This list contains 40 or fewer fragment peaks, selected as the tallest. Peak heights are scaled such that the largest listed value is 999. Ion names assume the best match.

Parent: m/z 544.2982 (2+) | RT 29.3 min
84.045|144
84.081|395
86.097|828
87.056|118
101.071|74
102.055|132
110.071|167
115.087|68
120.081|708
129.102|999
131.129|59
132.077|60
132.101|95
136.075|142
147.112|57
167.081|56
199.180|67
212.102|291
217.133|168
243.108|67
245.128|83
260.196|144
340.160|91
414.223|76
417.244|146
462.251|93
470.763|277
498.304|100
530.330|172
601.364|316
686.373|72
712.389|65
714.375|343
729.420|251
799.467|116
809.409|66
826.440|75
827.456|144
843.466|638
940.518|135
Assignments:
imm L/I 86.097
imm F 120.081
y7 843.466
y5 601.364
internal-PN 212.102
y8(2+) 470.763
y6 729.420
y4 530.330
a2 217.133
y3 417.244
imm E-18 84.045
b7 827.456
y8 940.518
imm E 102.055
imm N 87.056
y1 132.101
y8-17(2+) 462.251
internal-PNQ 340.160
b2 245.128
y7-17 826.440
imm Q 101.071
internal-NQ 243.108
Match: FPNQALREI
ID confidence: 0.99
Formula: C49H78N14O14 | Precursor error: -0.3 ppm | Matched intensity: 62% | Bonds covered: 8 of 8 | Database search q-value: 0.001 | Taxon: Homo sapiens | Observed mass: 1086.582 Da | Stretches of unproven order: none

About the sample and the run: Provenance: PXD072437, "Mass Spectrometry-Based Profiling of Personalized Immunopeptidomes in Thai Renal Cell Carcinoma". Sample organism: Homo sapiens. Experimental condition: material: kidney tumour tissue; clinical group: renal cell carcinoma; extract: HLA class I immunopeptides (W6/32 immunoprecipitation); fraction: 4. No digest: the peptides were measured without adding a protease. Data were collected on Q Exactive HF.